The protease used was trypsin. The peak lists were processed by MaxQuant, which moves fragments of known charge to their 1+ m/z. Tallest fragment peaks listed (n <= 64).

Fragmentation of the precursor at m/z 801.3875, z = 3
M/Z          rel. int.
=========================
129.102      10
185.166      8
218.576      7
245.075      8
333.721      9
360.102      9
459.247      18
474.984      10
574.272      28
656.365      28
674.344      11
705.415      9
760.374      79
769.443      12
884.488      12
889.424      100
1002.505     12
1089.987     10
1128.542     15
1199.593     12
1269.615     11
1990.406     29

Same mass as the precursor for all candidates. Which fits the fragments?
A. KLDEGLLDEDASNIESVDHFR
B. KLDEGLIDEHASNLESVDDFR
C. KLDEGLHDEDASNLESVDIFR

A
How many b and y ions match? 10 for A, 3 for B and 1 for C.

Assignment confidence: 99%
Labelled peaks: 459.247 = y3+, 574.272 = y4+, 760.374 = y6+, 889.424 = y7+, 1002.505 = y8+, 656.365 = b6+, 769.443 = b7+, 884.488 = b8+, 1128.542 = b10+, 1199.593 = b11+, 245.075 = DE internal, 360.102 = DED internal